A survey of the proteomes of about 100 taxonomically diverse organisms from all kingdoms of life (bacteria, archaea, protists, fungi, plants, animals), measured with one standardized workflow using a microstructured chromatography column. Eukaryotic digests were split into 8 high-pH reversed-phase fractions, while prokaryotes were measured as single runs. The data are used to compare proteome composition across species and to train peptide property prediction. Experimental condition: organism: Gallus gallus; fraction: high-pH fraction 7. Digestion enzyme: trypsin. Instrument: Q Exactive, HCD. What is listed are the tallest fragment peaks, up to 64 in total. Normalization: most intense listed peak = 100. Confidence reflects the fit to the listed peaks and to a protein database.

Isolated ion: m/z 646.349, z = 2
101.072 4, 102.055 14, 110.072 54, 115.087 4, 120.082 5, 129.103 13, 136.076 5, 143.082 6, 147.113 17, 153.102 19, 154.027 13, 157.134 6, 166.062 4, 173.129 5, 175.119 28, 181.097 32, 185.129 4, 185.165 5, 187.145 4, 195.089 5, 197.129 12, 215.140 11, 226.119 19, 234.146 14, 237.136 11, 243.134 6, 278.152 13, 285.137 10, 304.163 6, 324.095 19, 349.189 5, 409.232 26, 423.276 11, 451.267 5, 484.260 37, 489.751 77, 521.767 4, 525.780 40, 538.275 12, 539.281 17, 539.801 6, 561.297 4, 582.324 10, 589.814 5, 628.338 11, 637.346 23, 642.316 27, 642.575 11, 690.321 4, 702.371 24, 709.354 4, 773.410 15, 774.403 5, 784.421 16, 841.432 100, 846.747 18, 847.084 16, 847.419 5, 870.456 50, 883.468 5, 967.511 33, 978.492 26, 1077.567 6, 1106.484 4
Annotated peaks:
m/z 175.12: y1
m/z 409.23: y3
m/z 538.28: y4
m/z 637.35: y5
m/z 784.42: y6
m/z 841.43: y7
m/z 978.49: y8
m/z 489.75: y8^2
m/z 1077.57: y9
m/z 539.28: y9^2
m/z 589.81: y10^2
m/z 215.14: b2
m/z 451.27: b4
m/z 883.47: b8
m/z 197.13: b2-H2O
m/z 187.15: a2
m/z 423.28: a4
m/z 195.09: HG internal
m/z 237.14: VH internal
m/z 102.06: E immonium
m/z 110.07: H immonium
m/z 120.08: F immonium
Possible sequences:
- LTVHGFVEPHR, almost certain, 99%
Elemental formula: C59H90N18O15 | Monoisotopic mass: 1290.6833 Da | Intensity explained: 46% | Bonds covered: 9 of 10 | Protein match: Importin-11 (IPO11, A0A8V0YDA3) | Protein positions: 268-278 | Organism: Gallus gallus | Residues the ladder does not order: P9-H10